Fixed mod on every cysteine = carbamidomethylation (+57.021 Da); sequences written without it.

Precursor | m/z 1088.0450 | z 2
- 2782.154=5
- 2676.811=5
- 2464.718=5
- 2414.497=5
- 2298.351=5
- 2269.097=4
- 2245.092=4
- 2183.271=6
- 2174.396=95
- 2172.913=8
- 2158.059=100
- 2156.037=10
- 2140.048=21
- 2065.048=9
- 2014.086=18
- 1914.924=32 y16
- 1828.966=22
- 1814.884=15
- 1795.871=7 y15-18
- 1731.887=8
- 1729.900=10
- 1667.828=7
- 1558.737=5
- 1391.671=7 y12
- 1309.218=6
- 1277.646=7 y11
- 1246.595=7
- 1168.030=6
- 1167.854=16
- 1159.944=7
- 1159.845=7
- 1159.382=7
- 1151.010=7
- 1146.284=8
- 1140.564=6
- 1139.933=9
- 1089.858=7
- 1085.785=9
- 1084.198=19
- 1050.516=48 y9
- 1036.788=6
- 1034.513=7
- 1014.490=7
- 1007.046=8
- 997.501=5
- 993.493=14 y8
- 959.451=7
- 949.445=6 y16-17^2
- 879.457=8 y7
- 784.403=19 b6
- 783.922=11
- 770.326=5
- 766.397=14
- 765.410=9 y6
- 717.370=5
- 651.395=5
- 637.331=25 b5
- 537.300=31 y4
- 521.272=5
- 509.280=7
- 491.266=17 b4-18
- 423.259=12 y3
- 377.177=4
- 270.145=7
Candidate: LFTFQFNNLGNNDINYIK (confident)
PTMs: none
Chemical formula: C101H147N25O29
Mass error: -1.9 ppm
Matched intensity: 29%
Bond coverage: 10 of 17
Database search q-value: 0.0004
Species: Mus musculus
Measured neutral mass: 2174.075 Da
Order taken from the database: L1-F2, T3-Q5, N8-L9, D13-I14, Y16-K18

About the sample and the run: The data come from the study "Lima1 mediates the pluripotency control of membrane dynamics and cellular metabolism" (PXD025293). The material is from Mus musculus. The study examines the role of Lima1 in mouse embryos and pluripotent stem cells, including its control by the naive pluripotency circuit and its function in membrane blebbing and mitochondrial energetics. This proteomics dataset identifies potential Lima1 interactors by proximity-dependent biotinylation followed by enrichment of biotinylated peptides. Sample details: treatment: proximity-dependent biotinylation of Lima1 interactors; extract: anti-biotin antibody enrichment of biotinylated peptides. Cleavage enzyme: trypsin. Mass spectrometer: timsTOF Pro. Charge deconvolution was applied to those fragments whose charge was readable.